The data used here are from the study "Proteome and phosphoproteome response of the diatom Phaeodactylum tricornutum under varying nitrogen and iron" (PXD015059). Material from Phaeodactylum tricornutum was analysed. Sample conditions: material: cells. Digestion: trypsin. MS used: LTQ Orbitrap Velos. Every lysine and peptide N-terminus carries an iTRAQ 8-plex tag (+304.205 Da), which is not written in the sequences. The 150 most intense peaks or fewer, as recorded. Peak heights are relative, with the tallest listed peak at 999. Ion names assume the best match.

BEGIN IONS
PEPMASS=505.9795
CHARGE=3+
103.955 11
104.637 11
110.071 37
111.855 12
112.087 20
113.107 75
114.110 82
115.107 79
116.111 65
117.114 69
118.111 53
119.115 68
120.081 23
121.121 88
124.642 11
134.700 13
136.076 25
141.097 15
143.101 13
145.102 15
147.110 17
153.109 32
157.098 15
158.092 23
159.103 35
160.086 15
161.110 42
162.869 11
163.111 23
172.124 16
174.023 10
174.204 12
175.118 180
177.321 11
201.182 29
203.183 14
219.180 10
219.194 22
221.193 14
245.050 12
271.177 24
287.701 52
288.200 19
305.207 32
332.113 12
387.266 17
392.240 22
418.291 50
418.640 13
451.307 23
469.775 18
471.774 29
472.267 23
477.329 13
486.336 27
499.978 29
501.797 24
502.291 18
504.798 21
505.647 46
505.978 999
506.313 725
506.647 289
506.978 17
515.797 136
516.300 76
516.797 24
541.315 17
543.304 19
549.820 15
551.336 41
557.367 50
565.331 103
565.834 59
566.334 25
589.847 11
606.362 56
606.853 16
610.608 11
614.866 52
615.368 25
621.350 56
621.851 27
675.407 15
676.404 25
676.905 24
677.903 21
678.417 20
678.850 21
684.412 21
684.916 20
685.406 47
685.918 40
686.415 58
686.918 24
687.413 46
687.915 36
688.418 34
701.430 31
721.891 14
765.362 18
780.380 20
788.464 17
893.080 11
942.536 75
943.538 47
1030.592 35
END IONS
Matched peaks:
112.087: immonium R-NH3
113.107: reporter ion
114.110: reporter ion
115.107: reporter ion
116.111: reporter ion
117.114: reporter ion
118.111: reporter ion
119.115: reporter ion
121.121: reporter ion
158.092: y1-NH3
175.118: y1
271.177: y2-NH3
287.701: b2 2+
288.200: b2 2+ M+1
387.266: y3
418.291: b1
471.774: y9 2+
486.336: y4
499.978: precursor-H2O 3+
505.978: precursor 3+
506.313: precursor 3+ M+1
506.647: precursor 3+ M+2
506.978: precursor 3+ M+3
515.797: b7 2+
516.300: b7 2+ M+1
516.797: b7 2+ M+2
541.315: y10-NH3 2+
549.820: y10 2+
557.367: b2-NH3
565.331: b8 2+
565.834: b8 2+ M+1
566.334: b8 2+ M+2
606.362: b9-NH3 2+
614.866: b9 2+
615.368: b9 2+ M+1
684.412: y6-NH3
701.430: y6
788.464: y7
942.536: y9
943.538: y9 M+1
1030.592: b7
Plausible peptides:
1. IRPGSSQVVLR, probability 99%
Modified residues: only the fixed ones
Elemental formula: C59[13C]7H118N21[15N]O18
Theoretical neutral mass: 1514.9200 Da
Precursor error: -2.2 ppm
Matched intensity: 73%
Cleavages seen: 8 of 10
Source protein: Plastid lipid-associated protein/fibrillin conserved domain-containing protein (PTTT1_LOCUS7408, A0A8J9RZW3)
Protein positions: 259-269
Precursor neutral mass: 1514.917 Da